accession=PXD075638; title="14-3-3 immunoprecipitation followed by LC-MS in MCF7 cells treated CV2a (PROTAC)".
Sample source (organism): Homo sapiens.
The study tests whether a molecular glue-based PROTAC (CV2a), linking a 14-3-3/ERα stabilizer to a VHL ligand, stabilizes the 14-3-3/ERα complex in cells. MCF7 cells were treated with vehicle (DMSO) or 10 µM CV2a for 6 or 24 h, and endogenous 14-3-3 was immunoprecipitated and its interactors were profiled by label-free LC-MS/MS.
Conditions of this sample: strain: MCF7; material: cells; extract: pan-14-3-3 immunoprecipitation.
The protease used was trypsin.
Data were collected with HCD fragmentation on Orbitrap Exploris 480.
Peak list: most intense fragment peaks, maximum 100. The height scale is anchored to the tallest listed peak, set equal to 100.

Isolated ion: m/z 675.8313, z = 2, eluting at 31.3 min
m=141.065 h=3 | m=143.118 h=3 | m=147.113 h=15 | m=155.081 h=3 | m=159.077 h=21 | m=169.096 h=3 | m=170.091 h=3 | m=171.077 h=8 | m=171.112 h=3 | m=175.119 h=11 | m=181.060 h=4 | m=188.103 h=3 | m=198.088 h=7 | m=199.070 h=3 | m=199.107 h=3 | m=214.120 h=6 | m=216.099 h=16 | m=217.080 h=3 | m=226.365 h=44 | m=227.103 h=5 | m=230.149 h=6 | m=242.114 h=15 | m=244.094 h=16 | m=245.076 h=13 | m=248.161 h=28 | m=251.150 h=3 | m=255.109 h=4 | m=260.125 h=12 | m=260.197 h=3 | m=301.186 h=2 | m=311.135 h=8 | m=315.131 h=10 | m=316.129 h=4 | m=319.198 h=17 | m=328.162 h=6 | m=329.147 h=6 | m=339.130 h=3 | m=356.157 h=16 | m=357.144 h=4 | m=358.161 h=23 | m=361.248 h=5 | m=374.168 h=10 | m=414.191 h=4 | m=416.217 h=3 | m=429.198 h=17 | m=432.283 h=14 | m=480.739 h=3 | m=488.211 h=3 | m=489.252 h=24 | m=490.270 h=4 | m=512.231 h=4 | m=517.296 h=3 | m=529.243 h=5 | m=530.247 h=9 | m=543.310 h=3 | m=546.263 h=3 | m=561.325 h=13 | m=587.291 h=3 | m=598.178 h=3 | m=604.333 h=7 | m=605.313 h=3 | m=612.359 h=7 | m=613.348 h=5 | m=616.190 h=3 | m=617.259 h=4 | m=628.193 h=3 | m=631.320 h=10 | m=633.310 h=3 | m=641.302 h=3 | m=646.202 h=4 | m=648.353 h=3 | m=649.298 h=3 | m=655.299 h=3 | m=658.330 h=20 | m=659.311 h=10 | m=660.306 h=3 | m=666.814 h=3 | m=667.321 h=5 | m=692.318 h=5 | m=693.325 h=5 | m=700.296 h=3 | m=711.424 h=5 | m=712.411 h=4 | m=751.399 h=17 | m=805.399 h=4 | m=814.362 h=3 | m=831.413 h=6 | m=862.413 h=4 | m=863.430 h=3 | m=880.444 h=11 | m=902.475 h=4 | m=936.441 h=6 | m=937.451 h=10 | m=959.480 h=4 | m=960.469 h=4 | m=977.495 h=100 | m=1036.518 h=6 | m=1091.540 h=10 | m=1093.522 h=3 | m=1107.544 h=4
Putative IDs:
- TGTNPEFNETLK - 99%
Modifications: none
Intensity explained: 36%
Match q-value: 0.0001
Organism: Homo sapiens
Stretches of unproven order: T1-G2, N8-E9
Assigned peaks: 141.07 b2-H2O+ | 147.11 y1+ | 159.08 b2+ | 242.11 b3-H2O+ | 260.13 b3+ | 260.20 y2+ | 356.16 b4-H2O+ | 357.14 b4-NH3+ | 361.25 y3+ | 374.17 b4+ | 480.74 y8-NH3++ | 489.25 y8++ | 604.33 y5+ | 617.26 PEFNE internal | 667.32 p-NH3++ | 751.40 y6+ | 880.44 y7+ | 959.48 y8-H2O+ | 960.47 y8-NH3+ | 977.50 y8+ | 1091.54 y9+